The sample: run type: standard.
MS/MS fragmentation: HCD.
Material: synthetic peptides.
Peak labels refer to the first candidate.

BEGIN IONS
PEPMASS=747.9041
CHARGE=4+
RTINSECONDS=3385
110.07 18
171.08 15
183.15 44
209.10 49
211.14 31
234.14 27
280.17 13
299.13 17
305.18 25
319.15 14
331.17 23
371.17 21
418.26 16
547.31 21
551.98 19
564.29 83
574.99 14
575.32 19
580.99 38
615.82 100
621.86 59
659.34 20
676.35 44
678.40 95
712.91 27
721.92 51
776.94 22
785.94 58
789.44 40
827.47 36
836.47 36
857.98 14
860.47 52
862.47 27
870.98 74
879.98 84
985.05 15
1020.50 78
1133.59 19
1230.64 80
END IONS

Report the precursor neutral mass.
2987.587 Da, found by subtracting 1.00728 from the m/z and multiplying the difference by 4.

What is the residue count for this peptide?
29 residues.

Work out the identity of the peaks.
234.14: y2+; 305.18: y3+; 418.26: y4+; 547.31: y5+; 676.35: y6+; 789.44: y7+; 860.47: y8+; 1020.50: y9+; 1133.59: y10+; 1230.64: y11+; 615.82: y11++; 659.34: y12++; 209.10: b2+; 564.29: b6+; 331.17: b7++; 621.86: b13++; 678.40: b14++; 721.92: b15++; 785.94: b16++; 836.47: b17++; 879.98: b18++; 985.05: b20++; 319.15: b3-H2O+; 712.91: b15-H2O++; 776.94: b16-H2O++; 870.98: b18-H2O++; 183.15: int LP-CO; 211.14: int LP; 371.17: int PLC(cam); 110.07: immonium H

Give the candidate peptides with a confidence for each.
HAQGGLPLAGRALLSQTSPLC(cam)ALEELASK (confidence 0.99)

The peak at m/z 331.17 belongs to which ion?
The peak at m/z 331.17 is b7++: the first 7 residues (HAQGGLP), charge 2+.

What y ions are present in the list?
y2, y3, y4, y5, y6, y7, y8, y9, y10, y11 and y12.